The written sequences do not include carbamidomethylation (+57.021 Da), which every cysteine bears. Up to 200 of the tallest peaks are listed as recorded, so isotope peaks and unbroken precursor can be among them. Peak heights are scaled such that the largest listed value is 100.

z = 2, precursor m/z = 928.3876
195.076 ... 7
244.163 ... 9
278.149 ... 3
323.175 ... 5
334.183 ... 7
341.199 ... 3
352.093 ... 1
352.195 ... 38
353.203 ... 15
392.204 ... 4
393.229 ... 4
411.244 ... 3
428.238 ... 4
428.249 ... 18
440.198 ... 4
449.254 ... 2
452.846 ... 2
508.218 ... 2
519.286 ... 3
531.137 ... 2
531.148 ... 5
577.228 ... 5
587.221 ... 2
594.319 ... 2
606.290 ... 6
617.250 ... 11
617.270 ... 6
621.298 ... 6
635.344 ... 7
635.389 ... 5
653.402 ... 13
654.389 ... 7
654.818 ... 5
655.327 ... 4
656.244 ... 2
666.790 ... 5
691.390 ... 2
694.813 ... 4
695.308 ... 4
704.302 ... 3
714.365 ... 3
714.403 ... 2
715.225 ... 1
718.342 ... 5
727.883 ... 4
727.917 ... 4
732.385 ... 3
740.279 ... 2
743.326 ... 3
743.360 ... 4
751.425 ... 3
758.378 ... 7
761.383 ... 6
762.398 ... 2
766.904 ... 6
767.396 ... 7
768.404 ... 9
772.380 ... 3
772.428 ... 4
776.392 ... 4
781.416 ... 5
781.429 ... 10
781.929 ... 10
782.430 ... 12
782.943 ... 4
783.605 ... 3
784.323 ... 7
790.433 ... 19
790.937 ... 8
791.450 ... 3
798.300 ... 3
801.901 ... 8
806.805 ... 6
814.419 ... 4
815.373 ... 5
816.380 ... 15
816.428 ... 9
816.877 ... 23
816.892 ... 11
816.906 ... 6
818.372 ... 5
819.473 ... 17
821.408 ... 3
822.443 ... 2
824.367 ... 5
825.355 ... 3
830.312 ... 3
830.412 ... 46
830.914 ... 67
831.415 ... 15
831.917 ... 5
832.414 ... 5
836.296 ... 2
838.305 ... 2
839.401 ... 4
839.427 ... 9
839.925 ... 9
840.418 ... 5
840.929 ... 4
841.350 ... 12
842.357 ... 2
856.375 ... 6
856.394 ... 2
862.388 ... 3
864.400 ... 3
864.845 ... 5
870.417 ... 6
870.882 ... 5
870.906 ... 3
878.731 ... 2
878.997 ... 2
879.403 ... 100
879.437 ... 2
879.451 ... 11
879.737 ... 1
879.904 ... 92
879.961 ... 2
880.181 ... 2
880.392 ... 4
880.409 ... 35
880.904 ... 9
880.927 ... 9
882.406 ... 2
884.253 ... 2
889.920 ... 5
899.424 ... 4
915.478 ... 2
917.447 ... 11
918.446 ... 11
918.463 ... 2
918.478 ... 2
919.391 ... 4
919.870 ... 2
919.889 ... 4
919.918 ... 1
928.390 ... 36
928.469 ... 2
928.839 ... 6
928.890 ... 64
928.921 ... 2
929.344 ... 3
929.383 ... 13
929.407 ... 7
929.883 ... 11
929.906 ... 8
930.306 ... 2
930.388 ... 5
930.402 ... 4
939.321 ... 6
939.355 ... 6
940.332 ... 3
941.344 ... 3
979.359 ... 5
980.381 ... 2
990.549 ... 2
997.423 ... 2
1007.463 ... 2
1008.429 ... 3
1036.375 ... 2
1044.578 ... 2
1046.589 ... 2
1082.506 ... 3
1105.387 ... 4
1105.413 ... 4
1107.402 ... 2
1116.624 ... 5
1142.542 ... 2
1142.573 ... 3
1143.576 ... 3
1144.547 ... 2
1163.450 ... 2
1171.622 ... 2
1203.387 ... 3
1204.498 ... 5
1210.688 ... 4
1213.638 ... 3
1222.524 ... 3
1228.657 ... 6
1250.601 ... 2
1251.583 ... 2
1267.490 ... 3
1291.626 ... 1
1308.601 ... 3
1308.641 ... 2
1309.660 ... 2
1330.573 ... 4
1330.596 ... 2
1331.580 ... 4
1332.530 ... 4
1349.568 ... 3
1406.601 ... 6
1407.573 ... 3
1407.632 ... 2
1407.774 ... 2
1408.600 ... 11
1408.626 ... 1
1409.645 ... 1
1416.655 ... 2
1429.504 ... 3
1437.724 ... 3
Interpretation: GS[Phospho]PKPS[Phospho]PQPS[Phospho]PKPSPK (low)
Identified fragments: y2 at 244.16 | b4-H3PO4 at 352.20 | y4 at 428.25 | b5-H3PO4 at 449.25 | internal PS[Phospho]PQP at 587.22 | y11-H3PO4^2 at 606.29 | y6-H2O at 635.39 | y6 at 653.40 | y12-H3PO4^2 at 654.82 | y12-H2O^2 at 694.81 | y12-NH3^2 at 695.31 | y14-H3PO4^2 at 767.40 | b14-NH3^2 at 798.30 | b14^2 at 806.81 | y14^2 at 816.38 | y14^2+i at 816.88 | y8-H3PO4 at 819.47 | b8-H3PO4 at 841.35 | b8-H3PO4+i at 842.36 | parent-H3PO4^2 at 879.40 | y8-H2O at 899.42 | y8 at 917.45 | y8+i at 918.45 | parent-H2O^2 at 919.39 | parent-NH3^2 at 919.87 | parent-H2O^2+i at 919.89 | parent^2 at 928.39 | parent^2+i at 928.89 | parent^2+2i at 929.38 | parent^2+3i at 929.88 | b8 at 939.32 | b8+i at 940.33 | b8+2i at 941.34 | b9 at 1036.38 | y10-H3PO4 at 1044.58 | b10-H3PO4 at 1105.41 | y10 at 1142.54 | b10 at 1203.39 | y12-H3PO4 at 1308.64 | b12-H3PO4 at 1330.57 | b12-H3PO4+i at 1331.58 | y12 at 1406.60

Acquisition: The sample originates from Homo sapiens. Protease: trypsin. Spectrometer: autoflex.